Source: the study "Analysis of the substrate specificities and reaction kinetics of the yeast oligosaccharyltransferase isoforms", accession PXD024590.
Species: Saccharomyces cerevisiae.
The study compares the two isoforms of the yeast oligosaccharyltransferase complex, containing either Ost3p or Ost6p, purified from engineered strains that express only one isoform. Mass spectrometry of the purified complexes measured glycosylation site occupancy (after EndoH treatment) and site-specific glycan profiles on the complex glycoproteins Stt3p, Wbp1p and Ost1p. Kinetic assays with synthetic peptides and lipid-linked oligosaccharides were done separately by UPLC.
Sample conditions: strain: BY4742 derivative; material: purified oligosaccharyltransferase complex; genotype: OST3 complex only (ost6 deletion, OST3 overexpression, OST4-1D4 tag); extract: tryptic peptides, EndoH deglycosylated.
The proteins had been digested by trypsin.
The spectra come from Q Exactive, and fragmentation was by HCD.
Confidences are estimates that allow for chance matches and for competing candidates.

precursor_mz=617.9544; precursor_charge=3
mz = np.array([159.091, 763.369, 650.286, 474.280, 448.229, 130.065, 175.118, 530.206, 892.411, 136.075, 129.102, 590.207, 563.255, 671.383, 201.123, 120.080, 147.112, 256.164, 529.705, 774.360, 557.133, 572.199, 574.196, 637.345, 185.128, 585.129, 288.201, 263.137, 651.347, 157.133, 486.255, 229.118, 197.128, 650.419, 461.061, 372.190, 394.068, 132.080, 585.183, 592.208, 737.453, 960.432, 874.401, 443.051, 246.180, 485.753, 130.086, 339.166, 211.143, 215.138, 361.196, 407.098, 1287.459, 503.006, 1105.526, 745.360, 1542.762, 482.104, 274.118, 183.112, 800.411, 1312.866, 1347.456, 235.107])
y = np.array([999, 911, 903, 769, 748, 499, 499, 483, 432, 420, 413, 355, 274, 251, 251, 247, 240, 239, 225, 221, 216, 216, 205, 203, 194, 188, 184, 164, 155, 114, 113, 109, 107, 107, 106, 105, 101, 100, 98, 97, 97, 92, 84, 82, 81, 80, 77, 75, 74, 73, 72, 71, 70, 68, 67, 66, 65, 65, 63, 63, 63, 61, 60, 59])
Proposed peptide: LDKDTSNWELSDSWR (prob. 99%)
Formula: C80H118N22O29
Calculated monoisotopic mass: 1850.8435 Da
Precursor error: -1.2 ppm
Precursor neutral mass: 1850.841 Da
Order taken from the database: L1-D2, K3-N7
Annotation:
| m/z | ion |
|---|---|
| 159.091 | imm W |
| 763.369 | y6+ |
| 650.286 | y5+ |
| 448.229 | y3+ |
| 175.118 | y1+ |
| 892.411 | y7+ |
| 563.255 | y4+ |
| 201.123 | a2+ |
| 774.360 | b7+ |
| 229.118 | b2+ |
| 960.432 | b8+ |
| 874.401 | y7-H2O+ |
| 361.196 | y2+ |
| 745.360 | y6-H2O+ |
| 274.118 | internal SW |